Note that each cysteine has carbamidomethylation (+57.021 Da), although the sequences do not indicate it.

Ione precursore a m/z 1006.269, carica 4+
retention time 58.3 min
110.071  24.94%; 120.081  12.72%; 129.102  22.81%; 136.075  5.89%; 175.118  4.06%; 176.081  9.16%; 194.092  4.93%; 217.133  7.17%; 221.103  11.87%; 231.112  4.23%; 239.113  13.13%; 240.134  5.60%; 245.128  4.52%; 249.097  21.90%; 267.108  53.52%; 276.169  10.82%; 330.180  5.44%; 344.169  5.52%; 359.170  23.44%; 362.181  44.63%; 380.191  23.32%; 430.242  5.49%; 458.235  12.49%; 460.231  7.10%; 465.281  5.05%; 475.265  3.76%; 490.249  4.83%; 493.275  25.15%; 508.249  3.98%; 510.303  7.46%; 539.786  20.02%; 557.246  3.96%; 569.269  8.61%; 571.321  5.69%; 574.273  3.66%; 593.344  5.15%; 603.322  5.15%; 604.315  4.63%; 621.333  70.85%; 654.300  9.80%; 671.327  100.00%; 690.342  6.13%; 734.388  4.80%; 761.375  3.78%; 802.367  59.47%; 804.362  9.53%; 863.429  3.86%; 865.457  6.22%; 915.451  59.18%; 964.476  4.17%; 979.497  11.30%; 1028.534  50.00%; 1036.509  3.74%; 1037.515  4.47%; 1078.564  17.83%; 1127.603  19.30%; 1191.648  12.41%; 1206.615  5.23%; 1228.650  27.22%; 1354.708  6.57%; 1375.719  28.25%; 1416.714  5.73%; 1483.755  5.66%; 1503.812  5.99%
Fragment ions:
175.118  y1+ +R
460.231  y4+ +GPM
574.273  y5+ +N
671.327  y6+ +P
802.367  y7+ +M
915.451  y8+ +L
1028.534  y9+ +L
1127.603  y10+ +V
1228.650  y11+ +T
1375.719  y12+ +F
1503.812  y13+ +K
267.108  b2+ +HE
380.191  b3+ +L
493.275  b4+ +L
621.333  b5+ +Q
865.457  b7+ +PF
979.497  b8+ +N
490.249  b8++
1078.564  b9+ +V
539.786  b9++
1191.648  b10+ +L
1354.708  b11+ +Y
1483.755  b12+ +E
1037.515  b17++
557.246  y5-NH3+
654.300  y6-NH3+
249.097  b2-H2O+
362.181  b3-H2O+
475.265  b4-H2O+
603.322  b5-H2O+
239.113  a2+
465.281  a4+
217.133  int. PF-CO
245.128  int. PF
276.169  int. FK
359.170  int. PFN
458.235  int. PFNV
571.321  int. PFNVL
734.388  int. PFNVLY
110.071  immonium H
120.081  immonium F
136.075  immonium Y
Peptide: HELLQPFNVLYEKEGEFVAQFKFTVLLMPNGPMR - very high, 99%
Calculated mass: 4021.0634 Da
Share of listed intensity explained: 85%
Bonds covered: 22 of 33
From protein: Proliferation-associated protein 2G4 (PA2G4, Q9UQ80)
Location: 299-332

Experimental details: Species of origin: Homo sapiens. For digestion, trypsin was used. Spectra were acquired by HCD fragmentation.